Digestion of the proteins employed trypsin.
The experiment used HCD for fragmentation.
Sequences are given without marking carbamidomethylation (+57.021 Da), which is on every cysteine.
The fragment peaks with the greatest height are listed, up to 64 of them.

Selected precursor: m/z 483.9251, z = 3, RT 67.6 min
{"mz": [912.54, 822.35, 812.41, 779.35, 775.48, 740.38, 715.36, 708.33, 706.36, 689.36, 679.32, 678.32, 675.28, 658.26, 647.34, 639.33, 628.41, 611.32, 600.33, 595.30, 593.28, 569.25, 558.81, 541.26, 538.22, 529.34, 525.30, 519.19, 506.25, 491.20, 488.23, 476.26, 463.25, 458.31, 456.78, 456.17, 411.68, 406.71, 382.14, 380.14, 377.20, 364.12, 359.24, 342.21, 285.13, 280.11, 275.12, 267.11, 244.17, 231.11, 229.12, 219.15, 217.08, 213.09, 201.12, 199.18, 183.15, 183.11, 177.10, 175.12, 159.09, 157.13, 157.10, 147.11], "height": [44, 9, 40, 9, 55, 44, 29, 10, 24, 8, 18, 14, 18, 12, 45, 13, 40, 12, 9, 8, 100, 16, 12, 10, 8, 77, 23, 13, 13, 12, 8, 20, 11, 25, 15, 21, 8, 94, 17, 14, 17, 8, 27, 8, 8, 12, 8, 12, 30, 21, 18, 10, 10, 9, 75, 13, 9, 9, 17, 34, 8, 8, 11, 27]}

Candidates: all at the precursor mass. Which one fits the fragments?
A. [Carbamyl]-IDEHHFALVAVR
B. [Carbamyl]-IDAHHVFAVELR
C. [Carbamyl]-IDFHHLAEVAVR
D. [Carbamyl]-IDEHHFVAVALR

It's D: [Carbamyl]-IDEHHFVAVALR. Per candidate, the matched b and y ions number 12 for A, 3 for B, 3 for C and 15 for D.

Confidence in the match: 99%
Interpreted peaks:
175.12  y1
359.24  y3
458.31  y4
529.34  y5
628.41  y6
775.48  y7
912.54  y8
456.78  y8²⁺
525.30  y9²⁺
647.34  y11²⁺
157.10  b1
538.22  b4
675.28  b5
822.35  b6
411.68  b6²⁺
342.21  y3-NH3
364.12  DEH-H2O internal
382.14  DEH internal
519.19  DEHH internal